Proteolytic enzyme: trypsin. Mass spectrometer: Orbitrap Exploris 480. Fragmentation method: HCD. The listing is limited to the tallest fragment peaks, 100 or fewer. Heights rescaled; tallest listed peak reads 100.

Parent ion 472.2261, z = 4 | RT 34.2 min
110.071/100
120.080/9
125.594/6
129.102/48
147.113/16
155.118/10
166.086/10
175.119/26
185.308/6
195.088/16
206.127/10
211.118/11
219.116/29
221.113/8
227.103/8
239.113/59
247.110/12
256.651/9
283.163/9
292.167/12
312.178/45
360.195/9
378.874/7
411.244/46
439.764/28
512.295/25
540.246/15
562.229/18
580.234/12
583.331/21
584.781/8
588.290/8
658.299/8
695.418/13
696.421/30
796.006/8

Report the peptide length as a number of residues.
A total of 16 residues.

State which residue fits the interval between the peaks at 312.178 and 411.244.
The spacing comes out at 99.066. That corresponds to valine (V), residue mass 99.068.

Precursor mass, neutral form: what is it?
Using (m/z − 1.00728) × 4, the mass is 1884.875 Da.

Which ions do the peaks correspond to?
- imm H, 110.071
- b2, 239.113
- y3, 411.244
- y2, 312.178
- y1, 175.119
- y4, 512.295
- y5, 583.331
- b5-H2O, 562.229
- y9 2+, 540.246
- b5, 580.234
- y5 2+, 292.167
- a2, 211.118
- y3 2+, 206.127
- y4 2+, 256.651
- y5-H2O 2+, 283.163
- internal-PE, 227.103

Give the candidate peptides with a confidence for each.
HTPEDVKHDEDATVHR
P(correct): 99%

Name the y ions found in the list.
y1, y2, y3, y4, y5 and y9.

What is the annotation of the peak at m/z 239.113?
The ion at m/z 239.113 is b2, corresponding to the first 2 residues (HT), charge 1+.

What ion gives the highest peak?
m/z 110.071 corresponds to imm H, i.e. the immonium ion of histidine.

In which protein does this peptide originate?
Member of rubrerythrin family of electron transporters (mbfA, Q1MMP9, Rhizobium johnstonii), residues 160 to 175 (shared; other genes: 3).